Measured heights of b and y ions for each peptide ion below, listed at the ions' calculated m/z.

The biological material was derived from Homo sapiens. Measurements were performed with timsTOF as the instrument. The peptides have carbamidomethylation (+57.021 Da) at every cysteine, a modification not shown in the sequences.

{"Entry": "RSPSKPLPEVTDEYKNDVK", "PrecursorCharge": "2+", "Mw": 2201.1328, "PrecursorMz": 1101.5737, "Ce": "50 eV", "mz_array": [428.2252,475.2511,556.3202,603.3461,766.4570,863.5098,895.4520,1010.4789,1091.6207], "intensity_array": [999,933,702,944,582,889,516,417,110], "ion": ["b4","y4","b5","y5","b7","b8","y7","y8","b10"]}

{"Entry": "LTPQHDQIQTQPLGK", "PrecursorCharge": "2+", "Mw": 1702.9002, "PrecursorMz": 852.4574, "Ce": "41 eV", "mz_array": [215.1390,414.2711,440.2504,542.3297,577.3093,643.3774,692.3362,771.4359,820.3948,884.5200,933.4789,1012.5786,1061.5375,1127.6055,1264.6644,1290.6437], "intensity_array": [529,999,119,271,218,509,741,780,238,284,258,377,79,304,66,271], "ion": ["b2","y4","b4","y5","b5","y6","b6","y7","b7","y8","b8","y9","b9","y10","y11","b11"]}

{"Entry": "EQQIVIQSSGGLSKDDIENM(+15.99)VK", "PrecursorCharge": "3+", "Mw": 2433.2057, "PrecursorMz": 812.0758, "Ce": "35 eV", "mz_array": [258.1085,499.2511,507.2596,597.7872,598.3195,636.3021,654.3292,711.3506,711.4036,798.3827,843.4207,862.4120,918.9540,926.4942,968.4882,1025.0303,1089.0596,1107.5350,1194.5671], "intensity_array": [591,526,396,526,319,266,378,284,272,461,999,869,893,473,591,461,402,325,272], "ion": ["b2","b4","y4","y10^2","b5","y5","y11^2","y13^2","b6","y15^2","b16^2","y16^2","y17^2","b8","y18^2","y19^2","y20^2","y9","y10"]}